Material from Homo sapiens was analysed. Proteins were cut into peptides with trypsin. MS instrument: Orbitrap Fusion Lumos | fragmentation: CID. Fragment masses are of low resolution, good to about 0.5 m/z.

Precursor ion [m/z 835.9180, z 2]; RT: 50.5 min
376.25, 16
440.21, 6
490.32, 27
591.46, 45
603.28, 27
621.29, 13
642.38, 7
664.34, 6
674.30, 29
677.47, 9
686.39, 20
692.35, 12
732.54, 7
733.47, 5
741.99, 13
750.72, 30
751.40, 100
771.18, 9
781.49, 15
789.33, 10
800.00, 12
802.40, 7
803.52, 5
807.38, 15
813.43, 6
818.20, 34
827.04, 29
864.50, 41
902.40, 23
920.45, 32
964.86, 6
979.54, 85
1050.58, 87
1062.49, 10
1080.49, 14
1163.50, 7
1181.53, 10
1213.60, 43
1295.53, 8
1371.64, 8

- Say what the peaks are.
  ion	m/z
y1	376.25
b5-H2O	440.21
y2	490.32
y3	591.46
b6-H2O	603.28
b6	621.29
a7	664.34
b7-H2O	674.30
y10-H2O^2+	677.47
y10^2+	686.39
b7	692.35
y11-H2O^2+	741.99
y11^2+	750.72
y4	751.40
b8-H2O	789.33
b8	807.38
precursor-H2O^2+	827.04
y5	864.50
b9-H2O	902.40
b9	920.45
y6	979.54
y7	1050.58
b10-H2O	1062.49
b10	1080.49
b11-H2O	1163.50
b11	1181.53
y8	1213.60
b12	1295.53
y10	1371.64

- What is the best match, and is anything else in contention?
  GIEGTYADLC(+57.02)TNK(+229.16)
Conf.: very high, 99%
Alternative assignments: none